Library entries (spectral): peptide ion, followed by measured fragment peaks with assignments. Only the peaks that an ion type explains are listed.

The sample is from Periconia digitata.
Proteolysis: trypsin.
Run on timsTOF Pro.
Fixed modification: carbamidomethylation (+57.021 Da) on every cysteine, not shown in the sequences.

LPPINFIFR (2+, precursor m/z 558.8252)
1003.552 [605] <y8>; 906.513 [999] <y7>; 889.485 [26] <y7-NH3>; 809.463 [49] <y6>; 795.465 [15] <b7>
696.377 [121] <y5>; 679.354 [30] <y5-NH3>; 582.338 [52] <y4>; 472.250 [24] <int PINF>; 453.756 [49] <y7 2+>
421.277 [18] <b4>; 325.183 [15] <int PIN>; 211.141 [16] <b2>
Conf.: 0.99